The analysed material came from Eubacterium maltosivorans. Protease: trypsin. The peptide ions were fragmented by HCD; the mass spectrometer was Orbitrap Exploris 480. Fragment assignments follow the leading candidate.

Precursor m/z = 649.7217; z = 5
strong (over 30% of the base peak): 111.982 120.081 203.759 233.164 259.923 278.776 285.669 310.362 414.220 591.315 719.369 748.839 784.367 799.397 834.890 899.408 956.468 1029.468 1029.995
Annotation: Imm-F at 120.081; b5 at 591.315; b6 at 719.369; y12(2+) at 748.839; y13(2+) at 784.367; y14(2+) at 834.890; y15(2+) at 899.408; y17(2+) at 1029.468
Candidates:
#1 KEGYIQIQNIFLETAANEKEHAEMFYK - high, 90%
Modified residues: none | Chemical formula: C147H222N36O45S | Calculated mass: 3243.5911 Da | Explained intensity: 51% | Bonds covered: 7 of 26 | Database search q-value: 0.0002 | Measured neutral mass: 3243.572 Da | Residues whose order the peaks leave open: K1-I5, I7-I10, F11-L12, A16-K27